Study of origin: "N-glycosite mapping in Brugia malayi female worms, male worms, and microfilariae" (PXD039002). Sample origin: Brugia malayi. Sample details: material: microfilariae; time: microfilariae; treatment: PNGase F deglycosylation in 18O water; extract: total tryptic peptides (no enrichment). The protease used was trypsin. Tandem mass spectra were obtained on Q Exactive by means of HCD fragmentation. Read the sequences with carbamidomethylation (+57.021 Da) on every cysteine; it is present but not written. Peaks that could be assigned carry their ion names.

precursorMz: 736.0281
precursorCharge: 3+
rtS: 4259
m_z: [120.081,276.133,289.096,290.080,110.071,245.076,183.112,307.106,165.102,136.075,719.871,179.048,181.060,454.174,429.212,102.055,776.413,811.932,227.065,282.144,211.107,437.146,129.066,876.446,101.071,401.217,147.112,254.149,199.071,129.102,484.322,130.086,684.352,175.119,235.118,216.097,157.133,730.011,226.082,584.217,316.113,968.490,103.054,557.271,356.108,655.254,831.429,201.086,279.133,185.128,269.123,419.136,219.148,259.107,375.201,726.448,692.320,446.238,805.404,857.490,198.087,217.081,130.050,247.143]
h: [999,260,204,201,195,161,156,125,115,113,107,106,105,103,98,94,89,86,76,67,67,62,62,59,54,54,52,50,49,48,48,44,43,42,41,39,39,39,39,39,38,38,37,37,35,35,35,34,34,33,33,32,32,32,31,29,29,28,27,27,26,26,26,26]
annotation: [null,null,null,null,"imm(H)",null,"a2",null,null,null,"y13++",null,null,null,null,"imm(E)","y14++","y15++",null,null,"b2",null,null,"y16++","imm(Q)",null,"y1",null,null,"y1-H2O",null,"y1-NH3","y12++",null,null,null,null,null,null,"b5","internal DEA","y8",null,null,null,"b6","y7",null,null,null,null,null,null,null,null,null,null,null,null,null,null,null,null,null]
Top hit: [-17.0265]-QVEDEALANTALHNQNQSLK (strong)
Mods: cyclisation to pyroglutamate on the N-terminus; Formula: C92H148N28O35; Theoretical neutral mass: 2205.0662 Da; Matched intensity: 25%; Backbone bonds with an ion: 9 of 19; Organism: Brugia malayi; Measured neutral mass: 2205.062 Da; Order not fixed by the main ion series: Q1-V2, E3-D4, N9-L12, N14-L19